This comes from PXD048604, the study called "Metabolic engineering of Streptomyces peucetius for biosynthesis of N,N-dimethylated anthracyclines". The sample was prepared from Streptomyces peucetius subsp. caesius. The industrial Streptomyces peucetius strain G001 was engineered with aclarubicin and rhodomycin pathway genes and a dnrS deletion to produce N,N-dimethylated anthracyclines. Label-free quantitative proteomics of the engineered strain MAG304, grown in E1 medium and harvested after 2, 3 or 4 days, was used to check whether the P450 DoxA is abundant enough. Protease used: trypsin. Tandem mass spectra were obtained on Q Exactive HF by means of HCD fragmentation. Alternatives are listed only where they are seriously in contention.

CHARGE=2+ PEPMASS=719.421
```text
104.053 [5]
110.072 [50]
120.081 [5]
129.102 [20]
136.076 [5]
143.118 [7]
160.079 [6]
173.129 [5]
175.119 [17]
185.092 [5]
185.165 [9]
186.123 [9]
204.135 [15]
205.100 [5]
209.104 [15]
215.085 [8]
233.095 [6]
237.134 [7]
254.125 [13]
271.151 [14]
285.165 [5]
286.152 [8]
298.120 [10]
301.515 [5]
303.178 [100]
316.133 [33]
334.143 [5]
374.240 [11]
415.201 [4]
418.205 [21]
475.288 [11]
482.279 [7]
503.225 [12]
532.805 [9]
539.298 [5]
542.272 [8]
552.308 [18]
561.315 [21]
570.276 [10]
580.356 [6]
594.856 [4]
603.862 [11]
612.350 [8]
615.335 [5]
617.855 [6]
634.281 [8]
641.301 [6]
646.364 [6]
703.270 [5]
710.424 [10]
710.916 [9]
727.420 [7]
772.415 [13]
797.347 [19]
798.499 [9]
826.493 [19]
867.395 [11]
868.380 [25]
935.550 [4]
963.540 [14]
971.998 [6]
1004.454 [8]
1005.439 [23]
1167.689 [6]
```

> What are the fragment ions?
110.072	Imm-H
120.081	Imm-F
129.102	y1-H2O
186.123	y2-H2O
204.135	y2
254.125	b2-NH3
271.151	b2
374.240	y4
475.288	y5
482.279	b8²⁺
532.805	b9²⁺
552.308	b10-H2O²⁺
561.315	b10²⁺
580.356	b5
612.350	y6
617.855	b11²⁺
646.364	b12²⁺
727.420	b6
798.499	a7
826.493	b7
1167.689	y11

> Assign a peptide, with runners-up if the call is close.
#1 NRPLVFVHTGIGK 0.99